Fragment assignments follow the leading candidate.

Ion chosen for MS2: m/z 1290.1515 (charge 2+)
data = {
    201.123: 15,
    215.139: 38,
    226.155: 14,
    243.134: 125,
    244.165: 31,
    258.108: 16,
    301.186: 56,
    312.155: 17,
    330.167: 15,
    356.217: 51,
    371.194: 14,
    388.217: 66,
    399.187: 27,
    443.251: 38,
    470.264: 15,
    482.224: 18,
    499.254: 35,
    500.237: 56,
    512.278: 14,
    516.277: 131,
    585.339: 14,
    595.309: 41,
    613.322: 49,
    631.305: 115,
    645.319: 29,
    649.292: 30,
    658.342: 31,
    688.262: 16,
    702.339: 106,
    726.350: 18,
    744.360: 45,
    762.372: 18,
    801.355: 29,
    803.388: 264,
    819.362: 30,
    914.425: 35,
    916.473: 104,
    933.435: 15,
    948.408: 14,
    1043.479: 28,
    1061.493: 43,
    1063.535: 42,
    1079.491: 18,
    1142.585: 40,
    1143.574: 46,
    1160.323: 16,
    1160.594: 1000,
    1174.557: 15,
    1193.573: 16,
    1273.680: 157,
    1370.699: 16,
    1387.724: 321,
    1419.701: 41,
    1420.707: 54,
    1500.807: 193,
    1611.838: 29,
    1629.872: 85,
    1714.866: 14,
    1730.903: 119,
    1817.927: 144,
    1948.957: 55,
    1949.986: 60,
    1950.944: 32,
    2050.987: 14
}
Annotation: none
Matches: none found

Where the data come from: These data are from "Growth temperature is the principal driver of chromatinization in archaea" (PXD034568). The study asks what drives the large variation in nucleoid-associated protein (NAP) abundance across archaea, combining phylogenomics with quantitative proteomics. This deposit holds whole-cell extract proteomes of Methanomassiliicoccus luminyensis, used to measure relative NAP investment as a fraction of total protein. Sample conditions: organism: Methanomassiliicoccus luminyensis; strain: DSM 25720; material: cells; extract: whole cell extract; time: 10 days growth. The digestion used trypsin. Acquisition: HCD on Q Exactive.